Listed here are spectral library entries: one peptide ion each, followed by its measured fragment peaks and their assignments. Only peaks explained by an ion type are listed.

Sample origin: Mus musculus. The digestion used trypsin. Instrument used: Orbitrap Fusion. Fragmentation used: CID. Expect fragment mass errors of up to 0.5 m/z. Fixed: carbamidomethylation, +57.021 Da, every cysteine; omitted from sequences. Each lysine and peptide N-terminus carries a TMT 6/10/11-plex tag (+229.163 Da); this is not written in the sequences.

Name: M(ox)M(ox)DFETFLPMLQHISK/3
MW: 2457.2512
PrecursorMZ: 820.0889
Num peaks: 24
357.47 23 y4^2+
376.21 13 y1
463.33 100 y2
464.27 23 y2 isotope
576.52 59 y3
577.38 9 y3 isotope
583.07 10 y8-H2O^2+
592.03 83 y8^2+
639.04 25 b8^2+
713.53 69 y4
714.61 18 y4 isotope
841.76 19 y5
901.84 15 y13-H2O^2+
910.96 14 y13^2+
942.34 20 b13^2+
954.64 10 y6
998.53 29 b6-H2O or b14^2+
1016.39 14 b6
1163.70 15 b7
1164.61 9 b7 isotope
1182.82 33 y8
1183.93 25 y8 isotope
1276.76 41 b8
1277.75 41 b8 isotope
Assignment confidence: 99%